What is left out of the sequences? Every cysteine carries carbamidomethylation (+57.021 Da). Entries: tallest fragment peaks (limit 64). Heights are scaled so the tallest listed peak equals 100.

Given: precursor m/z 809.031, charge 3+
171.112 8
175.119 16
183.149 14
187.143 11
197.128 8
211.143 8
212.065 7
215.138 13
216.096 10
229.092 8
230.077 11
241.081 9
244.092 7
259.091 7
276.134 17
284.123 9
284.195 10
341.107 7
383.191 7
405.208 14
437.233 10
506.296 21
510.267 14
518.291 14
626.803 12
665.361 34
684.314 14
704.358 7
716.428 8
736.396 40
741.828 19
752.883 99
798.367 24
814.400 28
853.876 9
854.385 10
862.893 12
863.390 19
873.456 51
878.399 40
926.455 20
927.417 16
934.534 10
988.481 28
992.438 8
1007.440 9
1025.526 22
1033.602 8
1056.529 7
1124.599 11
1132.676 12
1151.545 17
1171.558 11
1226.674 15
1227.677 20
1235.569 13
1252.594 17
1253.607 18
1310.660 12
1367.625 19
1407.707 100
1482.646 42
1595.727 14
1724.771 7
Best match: ITNNEEEIDDTYDHAFLTER
P(correct): 99%
Formula: C103H153N27O41
Theoretical neutral mass: 2424.0717 Da
Cleavages seen: 15 of 19
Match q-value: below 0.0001
Protein: IRS-type PTB domain-containing protein (MEDL_20994, A0A8S3RFC9)
Protein positions: 390-409
Protein's organism: Mytilus edulis
Residues whose order the peaks leave open: I1-T2, N3-E5, T18-E19
Fragment matches:
mz,ion
175.12,y1 +R
405.21,y3 +TE
518.29,y4 +L
665.36,y5 +F
736.40,y6 +A
873.46,y7 +H
437.23,y7^2+
988.48,y8 +D
1151.55,y9 +Y
1252.59,y10 +T
626.80,y10^2+
1367.63,y11 +D
684.31,y11^2+
1482.65,y12 +D
741.83,y12^2+
1595.73,y13 +I
798.37,y13^2+
1724.77,y14 +E
862.89,y14^2+
927.42,y15^2+ +E
215.14,b2 +IT
1235.57,y10-NH3
853.88,y14-H2O^2+
854.39,y14-NH3^2+
197.13,b2-H2O
187.14,a2
216.10,internal TN
229.09,internal NN
241.08,internal EE-H2O
244.09,internal NE
259.09,internal EE
863.39,y14^2+ 13C
1253.61,y10 13C

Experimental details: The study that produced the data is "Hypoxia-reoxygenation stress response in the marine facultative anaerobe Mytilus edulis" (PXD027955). The sample was sourced from Mytilus edulis. The study tests how isolated mitochondria of the blue mussel respond to acute hypoxia-reoxygenation stress (10 min anoxia then 15 min reoxygenation) compared with normoxic controls. Enriched mitochondrial phosphoproteins were analysed by label-free LC-MS/MS in five biological replicates per condition. The peptides result from digestion with trypsin. Recorded on Q Exactive.